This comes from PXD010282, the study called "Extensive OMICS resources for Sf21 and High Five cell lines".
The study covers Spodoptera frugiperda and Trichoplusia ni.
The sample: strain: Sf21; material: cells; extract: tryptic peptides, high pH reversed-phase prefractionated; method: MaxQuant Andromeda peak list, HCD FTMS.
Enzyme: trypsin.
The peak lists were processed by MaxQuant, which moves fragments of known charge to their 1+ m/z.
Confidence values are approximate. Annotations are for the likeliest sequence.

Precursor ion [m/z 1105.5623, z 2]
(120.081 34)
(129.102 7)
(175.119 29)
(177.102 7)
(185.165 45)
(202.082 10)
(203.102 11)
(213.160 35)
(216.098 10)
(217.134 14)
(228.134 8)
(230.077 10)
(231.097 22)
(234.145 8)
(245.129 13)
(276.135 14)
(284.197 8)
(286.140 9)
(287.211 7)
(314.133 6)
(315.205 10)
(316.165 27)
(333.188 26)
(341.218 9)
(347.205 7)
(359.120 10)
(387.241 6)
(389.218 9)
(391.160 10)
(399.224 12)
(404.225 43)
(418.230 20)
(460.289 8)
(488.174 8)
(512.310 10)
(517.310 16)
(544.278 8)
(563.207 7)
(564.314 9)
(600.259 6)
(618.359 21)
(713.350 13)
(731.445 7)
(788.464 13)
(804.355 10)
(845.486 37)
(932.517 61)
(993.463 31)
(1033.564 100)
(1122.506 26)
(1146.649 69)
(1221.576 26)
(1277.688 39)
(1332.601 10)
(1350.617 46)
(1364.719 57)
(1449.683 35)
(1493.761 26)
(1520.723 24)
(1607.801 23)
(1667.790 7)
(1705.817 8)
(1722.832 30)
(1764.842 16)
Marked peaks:
* 175.119 = y(1)
* 333.188 = y(3)
* 404.225 = y(4)
* 517.310 = y(5)
* 618.359 = y(6)
* 731.445 = y(7)
* 788.464 = y(8)
* 845.486 = y(9)
* 932.517 = y(10)
* 1033.564 = y(11)
* 1146.649 = y(12)
* 1277.688 = y(13)
* 1364.719 = y(14)
* 1493.761 = y(15)
* 1607.801 = y(16)
* 1722.832 = y(17)
* 213.160 = b(2)
* 284.197 = b(3)
* 341.218 = b(4)
* 316.165 = y(3)-NH3
* 1705.817 = y(17)-NH3
* 185.165 = a(2)
* 202.082 = int. SGG
* 228.134 = int. VAG
* 230.077 = int. DN
* 276.135 = int. AGF
* 359.120 = int. DNE
* 391.160 = int. AGFD
* 120.081 = immonium F
Top hit: IVAGFDNESMLTSGGLTIAGTR (firm)
PTMs: none | Mass error: +2.3 ppm | Share of listed intensity explained: 63% | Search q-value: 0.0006 | From protein: Profilin (LOC118273211, I7G0X7) | Taxon: Spodoptera frugiperda | Measured neutral mass: 2209.110 Da | Residues whose order the peaks leave open: I1-V2, G20-T21